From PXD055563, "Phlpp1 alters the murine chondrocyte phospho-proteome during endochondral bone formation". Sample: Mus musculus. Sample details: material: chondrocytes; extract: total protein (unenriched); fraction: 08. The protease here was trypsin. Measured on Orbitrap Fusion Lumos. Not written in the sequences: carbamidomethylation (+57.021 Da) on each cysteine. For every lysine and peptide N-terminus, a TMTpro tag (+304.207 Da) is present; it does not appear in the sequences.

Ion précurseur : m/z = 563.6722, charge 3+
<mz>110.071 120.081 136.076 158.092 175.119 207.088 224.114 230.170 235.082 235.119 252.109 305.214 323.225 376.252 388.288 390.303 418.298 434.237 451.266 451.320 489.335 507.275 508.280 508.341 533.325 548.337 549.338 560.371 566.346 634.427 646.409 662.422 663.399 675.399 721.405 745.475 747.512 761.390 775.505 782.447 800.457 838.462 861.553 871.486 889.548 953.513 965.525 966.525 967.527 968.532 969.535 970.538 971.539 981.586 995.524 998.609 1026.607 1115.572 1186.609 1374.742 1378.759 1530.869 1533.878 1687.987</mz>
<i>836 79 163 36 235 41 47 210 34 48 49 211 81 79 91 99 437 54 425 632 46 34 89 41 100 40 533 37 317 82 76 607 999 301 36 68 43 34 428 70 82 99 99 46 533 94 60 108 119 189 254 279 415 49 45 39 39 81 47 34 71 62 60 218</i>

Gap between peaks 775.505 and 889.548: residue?
Measured gap 114.043 versus residue mass 114.043: a match to asparagine (N).

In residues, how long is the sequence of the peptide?
9 residues in total.

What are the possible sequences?
#1 IMLLNHPDK, probability 0.85
#2 IMILNHPDK, probability 0.10
Leucine and isoleucine cannot be told apart here.

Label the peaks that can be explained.
* 110.071 = imm H
* 224.114 = int NH-CO
* 235.119 = int HP
* 252.109 = int NH
* 305.214 = tag ion
* 390.303 = a1
* 418.298 = b1
* 451.320 = y1
* 548.337 = y2-H2O
* 549.338 = b2
* 566.346 = y2
* 634.427 = a3
* 662.422 = b3
* 663.399 = y3
* 747.512 = a4
* 775.505 = b4
* 782.447 = y4-H2O
* 800.457 = y4
* 861.553 = a5
* 889.548 = b5
* 998.609 = a6
* 1026.607 = b6

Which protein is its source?
Mitochondrial import inner membrane translocase subunit TIM14 (Dnajc19, Q9CQV7), residues 85 to 93; it is shared, with other genes numbering 1.

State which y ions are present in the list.
y1, y2, y3 and y4.

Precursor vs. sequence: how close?
Calculation gives m/z 563.6720, hence an error of +0.4 ppm.